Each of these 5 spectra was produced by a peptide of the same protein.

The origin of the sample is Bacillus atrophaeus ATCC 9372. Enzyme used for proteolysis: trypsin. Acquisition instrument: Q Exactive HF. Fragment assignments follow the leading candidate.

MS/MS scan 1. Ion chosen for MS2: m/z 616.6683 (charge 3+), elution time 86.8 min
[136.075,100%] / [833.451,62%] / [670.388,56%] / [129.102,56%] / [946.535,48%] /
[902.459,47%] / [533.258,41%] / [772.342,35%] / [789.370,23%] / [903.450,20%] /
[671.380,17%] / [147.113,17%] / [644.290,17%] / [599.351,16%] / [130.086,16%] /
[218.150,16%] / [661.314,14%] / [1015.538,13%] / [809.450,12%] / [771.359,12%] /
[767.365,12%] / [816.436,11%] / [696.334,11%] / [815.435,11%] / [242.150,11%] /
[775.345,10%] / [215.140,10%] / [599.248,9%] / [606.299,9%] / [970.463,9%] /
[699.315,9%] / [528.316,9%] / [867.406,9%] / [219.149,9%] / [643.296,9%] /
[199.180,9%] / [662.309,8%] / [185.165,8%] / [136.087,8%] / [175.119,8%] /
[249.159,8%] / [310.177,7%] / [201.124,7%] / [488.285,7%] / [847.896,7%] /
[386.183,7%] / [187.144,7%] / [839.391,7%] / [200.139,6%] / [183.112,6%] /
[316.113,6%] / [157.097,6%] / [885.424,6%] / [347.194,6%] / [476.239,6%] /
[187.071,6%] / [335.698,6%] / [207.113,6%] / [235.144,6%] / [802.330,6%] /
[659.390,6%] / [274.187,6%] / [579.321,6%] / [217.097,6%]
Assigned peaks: 129.102 = y1-H2O+ | 130.086 = y1-NH3+ | 136.075 = immonium Y | 147.113 = y1+ | 183.112 = b2-NH3+ | 187.071 = int. GE | 200.139 = b2+ | 201.124 = y2-NH3+ | 218.150 = y2+ | 242.150 = int. LQ | 316.113 = int. GEE | 335.698 = b8++ | 347.194 = y3+ | 386.183 = y7-H2O++ | 476.239 = y4+ | 528.316 = b6+ | 533.258 = y5+ | 599.351 = b7+ | 644.290 = y6-NH3+ | 661.314 = y6+ | 670.388 = b8+ | 771.359 = y7-H2O+ | 772.342 = y7-NH3+ | 789.370 = y7+ | 815.435 = b9-H2O+ | 816.436 = b9-H2O+ 13C | 833.451 = b9+ | 885.424 = y8-NH3+ | 902.459 = y8+ | 946.535 = b10+ | 1015.538 = y9+
Peptide candidates:
1. KASAGLAAYILQQGEEAK	firm

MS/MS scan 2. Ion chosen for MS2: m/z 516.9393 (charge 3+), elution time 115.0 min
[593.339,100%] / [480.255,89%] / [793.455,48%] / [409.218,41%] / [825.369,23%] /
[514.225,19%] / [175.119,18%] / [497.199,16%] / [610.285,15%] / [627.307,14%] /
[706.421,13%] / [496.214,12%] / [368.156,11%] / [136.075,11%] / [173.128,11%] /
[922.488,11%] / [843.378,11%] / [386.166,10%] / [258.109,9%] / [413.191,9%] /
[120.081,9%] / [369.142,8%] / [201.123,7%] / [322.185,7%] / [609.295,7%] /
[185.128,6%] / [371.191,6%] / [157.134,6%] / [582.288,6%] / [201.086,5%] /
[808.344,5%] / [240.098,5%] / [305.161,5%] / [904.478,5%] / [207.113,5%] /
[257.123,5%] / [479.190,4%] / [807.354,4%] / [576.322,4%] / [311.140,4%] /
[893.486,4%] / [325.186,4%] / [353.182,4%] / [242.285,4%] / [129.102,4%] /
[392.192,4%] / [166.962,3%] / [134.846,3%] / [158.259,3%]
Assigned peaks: 120.081 = immonium F | 157.134 = int. LA-CO | 173.128 = int. SI-CO | 175.119 = y1+ | 185.128 = int. LA | 201.086 = int. AE | 201.123 = int. SI | 240.098 = b3-NH3+ | 257.123 = b3+ | 258.109 = int. EQ | 305.161 = y2-NH3+ | 322.185 = y2+ | 353.182 = int. EQI-H2O | 368.156 = b4-H2O+ | 369.142 = b4-NH3+ | 371.191 = int. EQI | 386.166 = b4+ | 392.192 = y3-NH3+ | 409.218 = y3+ | 480.255 = y4+ | 496.214 = b5-H2O+ | 497.199 = b5-NH3+ | 514.225 = b5+ | 593.339 = y5+ | 609.295 = b6-H2O+ | 610.285 = b6-NH3+ | 627.307 = b6+ | 706.421 = y6+ | 793.455 = y7+ | 825.369 = b8-H2O+ | 843.378 = b8+ | 904.478 = y8-H2O+ | 922.488 = y8+
Peptide candidates:
1. QGAEQIESILASFR	firm

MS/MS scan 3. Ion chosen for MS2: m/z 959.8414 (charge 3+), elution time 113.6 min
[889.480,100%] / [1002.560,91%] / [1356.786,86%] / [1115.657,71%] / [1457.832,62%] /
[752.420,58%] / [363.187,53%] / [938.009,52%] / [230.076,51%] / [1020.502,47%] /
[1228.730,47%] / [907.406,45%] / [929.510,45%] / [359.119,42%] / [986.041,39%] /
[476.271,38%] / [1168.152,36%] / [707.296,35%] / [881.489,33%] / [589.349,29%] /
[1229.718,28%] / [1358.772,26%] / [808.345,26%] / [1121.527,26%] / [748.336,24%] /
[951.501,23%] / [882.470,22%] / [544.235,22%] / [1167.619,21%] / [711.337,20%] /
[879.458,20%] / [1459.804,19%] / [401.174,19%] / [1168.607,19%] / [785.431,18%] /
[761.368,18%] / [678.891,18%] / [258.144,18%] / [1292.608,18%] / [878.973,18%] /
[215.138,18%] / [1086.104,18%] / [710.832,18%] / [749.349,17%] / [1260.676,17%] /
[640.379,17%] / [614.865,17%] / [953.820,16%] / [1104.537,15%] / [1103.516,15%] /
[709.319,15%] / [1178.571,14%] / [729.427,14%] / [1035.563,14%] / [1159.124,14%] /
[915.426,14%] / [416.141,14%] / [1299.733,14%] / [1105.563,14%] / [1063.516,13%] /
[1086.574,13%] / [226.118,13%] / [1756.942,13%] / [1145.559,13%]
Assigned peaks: 215.138 = int. LT | 230.076 = b2+ | 258.144 = y2-H2O+ | 359.119 = b3+ | 363.187 = y3+ | 401.174 = int. TGNQ | 416.141 = b4+ | 476.271 = y4+ | 544.235 = b5+ | 589.349 = y5+ | 614.865 = y10++ | 678.891 = y12++ | 707.296 = b6+ | 710.832 = b13++ | 711.337 = b13++ 13C | 729.427 = y13++ | 752.420 = y6+ | 761.368 = b14++ | 808.345 = b7+ | 878.973 = y16++ | 889.480 = y7+ | 907.406 = b8+ | 929.510 = y17++ | 953.820 = p-H2O+++ | 986.041 = y18++ | 1002.560 = y8+ | 1020.502 = b9+ | 1035.563 = y19++ | 1086.104 = y20++ | 1103.516 = b10-H2O+ | 1104.537 = b10-NH3+ | 1115.657 = y9+ | 1121.527 = b10+ | 1159.124 = y21-NH3++ | 1167.619 = y21++ | 1178.571 = b11+ | 1228.730 = y10+ | 1292.608 = b12+ | 1356.786 = y12+ | 1457.832 = y13+ | 1756.942 = y16+
Peptide candidates:
1. NDEGKYTVLTGNQTGALLLHYLLSEK	firm

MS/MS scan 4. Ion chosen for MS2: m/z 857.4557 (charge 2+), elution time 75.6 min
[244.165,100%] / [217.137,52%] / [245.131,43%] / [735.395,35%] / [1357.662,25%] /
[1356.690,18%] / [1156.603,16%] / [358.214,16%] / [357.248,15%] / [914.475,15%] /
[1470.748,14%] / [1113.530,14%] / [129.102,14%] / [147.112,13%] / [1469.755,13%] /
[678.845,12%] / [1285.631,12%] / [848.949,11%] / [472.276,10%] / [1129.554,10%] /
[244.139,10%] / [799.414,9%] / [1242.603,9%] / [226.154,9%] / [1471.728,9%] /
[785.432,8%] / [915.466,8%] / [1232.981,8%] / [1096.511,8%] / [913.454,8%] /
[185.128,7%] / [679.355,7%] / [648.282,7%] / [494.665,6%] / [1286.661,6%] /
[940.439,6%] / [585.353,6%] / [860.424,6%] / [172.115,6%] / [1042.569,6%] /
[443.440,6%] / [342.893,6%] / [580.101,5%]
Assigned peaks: 129.102 = y1-H2O+ | 147.112 = y1+ | 185.128 = int. LA | 217.137 = a2+ | 226.154 = y2-H2O+ | 244.165 = y2+ | 245.131 = b2+ | 357.248 = y3+ | 358.214 = b3+ | 472.276 = y4+ | 585.353 = y5+ | 678.845 = y12++ | 735.395 = y13++ | 785.432 = y7+ | 848.949 = p-NH3++ | 914.475 = y8+ | 1042.569 = y9+ | 1129.554 = b10+ | 1156.603 = y10+ | 1356.690 = y12+ | 1357.662 = b12+ | 1469.755 = y13+ | 1470.748 = b13+
Peptide candidates:
1. MILAENKEEAIDLPK	firm

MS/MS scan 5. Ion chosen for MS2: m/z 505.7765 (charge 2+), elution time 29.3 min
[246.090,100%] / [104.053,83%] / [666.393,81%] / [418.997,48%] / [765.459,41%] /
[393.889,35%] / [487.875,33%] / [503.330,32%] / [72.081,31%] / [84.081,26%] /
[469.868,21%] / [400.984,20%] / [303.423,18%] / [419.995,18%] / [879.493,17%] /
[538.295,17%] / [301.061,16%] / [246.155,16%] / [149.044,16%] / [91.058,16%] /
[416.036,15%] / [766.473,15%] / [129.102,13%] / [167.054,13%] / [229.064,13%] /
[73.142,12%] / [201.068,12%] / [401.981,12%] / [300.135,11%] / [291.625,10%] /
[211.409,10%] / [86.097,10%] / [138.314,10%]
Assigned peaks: 72.081 = immonium V | 84.081 = immonium K-NH3 | 104.053 = immonium M | 129.102 = y1-H2O+ | 229.064 = b2-NH3+ | 246.090 = b2+ | 503.330 = y4+ | 666.393 = y5+ | 765.459 = y6+ | 879.493 = y7+
Peptide candidates:
1. MNVYTVRK	firm

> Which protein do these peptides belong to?
Phosphoglucomutase (BATR1942_02255, A0ABN3Z9K5).

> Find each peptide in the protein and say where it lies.
MNVYTVRK (60-67), KASAGLAAYILQQGEEAK (67-84), NDEGKYTVLTGNQTGALLLHYLLSEK (315-340), QGAEQIESILASFR (467-480), MILAENKEEAIDLPK (504-518).

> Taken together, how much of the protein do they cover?
They cover 80 of 582 residues (14%).